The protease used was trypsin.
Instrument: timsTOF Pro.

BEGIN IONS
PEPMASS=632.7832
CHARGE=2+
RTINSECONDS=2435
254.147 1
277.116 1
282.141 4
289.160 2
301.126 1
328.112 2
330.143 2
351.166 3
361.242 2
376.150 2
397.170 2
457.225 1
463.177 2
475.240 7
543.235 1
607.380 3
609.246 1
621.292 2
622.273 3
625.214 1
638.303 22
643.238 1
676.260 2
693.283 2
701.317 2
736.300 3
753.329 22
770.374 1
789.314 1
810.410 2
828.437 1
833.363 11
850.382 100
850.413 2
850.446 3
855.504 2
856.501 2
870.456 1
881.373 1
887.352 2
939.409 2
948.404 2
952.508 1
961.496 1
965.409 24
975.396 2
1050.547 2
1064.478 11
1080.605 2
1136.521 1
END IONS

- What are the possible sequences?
  EAVDPDYWNR [confident, 99%]

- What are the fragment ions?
  282.141  b3-H2O
289.160  y2
301.126  int. WN
328.112  int. DPD
376.150  int. PDY
397.170  b4-H2O
475.240  y3
609.246  b6-H2O
638.303  y4
736.300  y5-NH3
753.329  y5
833.363  y6-NH3
850.382  y6
965.409  y7
1064.478  y8

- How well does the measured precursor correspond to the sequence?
  The deviation from the calculated m/z of 632.7833 is -0.1 ppm.